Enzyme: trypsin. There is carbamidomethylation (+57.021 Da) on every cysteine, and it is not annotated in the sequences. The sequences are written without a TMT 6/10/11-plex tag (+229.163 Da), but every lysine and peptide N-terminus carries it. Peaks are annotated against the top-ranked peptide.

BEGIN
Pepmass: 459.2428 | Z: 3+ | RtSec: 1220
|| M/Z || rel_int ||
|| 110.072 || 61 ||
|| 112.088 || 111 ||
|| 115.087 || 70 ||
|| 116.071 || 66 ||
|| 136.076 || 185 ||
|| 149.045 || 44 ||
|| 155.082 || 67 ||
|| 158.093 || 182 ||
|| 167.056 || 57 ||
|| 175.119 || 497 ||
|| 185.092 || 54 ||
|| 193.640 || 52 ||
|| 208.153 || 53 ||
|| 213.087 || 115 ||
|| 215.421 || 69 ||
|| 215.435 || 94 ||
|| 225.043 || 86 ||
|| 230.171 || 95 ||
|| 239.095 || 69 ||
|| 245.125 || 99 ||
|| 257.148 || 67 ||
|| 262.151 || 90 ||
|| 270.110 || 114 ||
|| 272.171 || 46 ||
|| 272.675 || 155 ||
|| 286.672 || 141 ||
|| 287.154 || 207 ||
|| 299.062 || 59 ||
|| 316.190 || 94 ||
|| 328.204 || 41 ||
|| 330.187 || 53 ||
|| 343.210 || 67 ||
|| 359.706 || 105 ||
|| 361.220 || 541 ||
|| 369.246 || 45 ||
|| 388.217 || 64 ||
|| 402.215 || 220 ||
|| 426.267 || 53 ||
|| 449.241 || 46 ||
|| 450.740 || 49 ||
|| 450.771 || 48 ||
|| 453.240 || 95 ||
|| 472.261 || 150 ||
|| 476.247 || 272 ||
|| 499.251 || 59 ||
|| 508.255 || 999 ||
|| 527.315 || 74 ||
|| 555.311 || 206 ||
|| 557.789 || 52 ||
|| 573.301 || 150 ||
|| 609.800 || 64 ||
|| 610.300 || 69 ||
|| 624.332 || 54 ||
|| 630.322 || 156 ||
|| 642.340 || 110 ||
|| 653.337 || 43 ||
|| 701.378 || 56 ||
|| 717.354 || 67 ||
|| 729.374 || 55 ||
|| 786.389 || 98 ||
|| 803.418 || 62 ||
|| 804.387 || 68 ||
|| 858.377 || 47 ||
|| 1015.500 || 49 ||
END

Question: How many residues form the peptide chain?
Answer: A total of 11 residues.

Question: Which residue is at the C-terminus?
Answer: R = arginine.

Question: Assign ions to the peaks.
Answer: 112.088 [Imm-R-NH3]; 155.082 [int GP]; 158.093 [y1-NH3]; 175.119 [y1]; 185.092 [int PD-CO]; 193.640 [b1++]; 213.087 [int PD]; 230.171 [whole tag]; 245.125 [y2-NH3]; 262.151 [y2]; 270.110 [int GPD]; 286.672 [b3++]; 287.154 [y5++]; 330.187 [b4++]; 343.210 [y3-H2O]; 361.220 [y3]; 402.215 [b6++]; 426.267 [b2-NH3]; 450.740 [b7++]; 453.240 [p-H2O+++]; 476.247 [y4]; 499.251 [b8-H2O++]; 508.255 [b8++]; 555.311 [b3-NH3]; 557.789 [b9++]; 573.301 [y5]; 630.322 [y6]; 642.340 [b4-NH3]; 717.354 [y7]; 729.374 [b5-NH3]; 786.389 [b6-NH3]; 803.418 [b6]; 804.387 [y8]; 1015.500 [b8]

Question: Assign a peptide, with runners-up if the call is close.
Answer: RGESSGPDVSR
Estimated probability: 0.99
Could also be: none close

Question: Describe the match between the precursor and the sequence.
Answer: The error is +0.8 ppm, given a calculated m/z of 459.2424.

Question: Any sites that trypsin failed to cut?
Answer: The sequence shows 1: after R1.

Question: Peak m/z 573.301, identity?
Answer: It is y5 at m/z 573.301: the last 5 residues (PDVSR), charge 1+.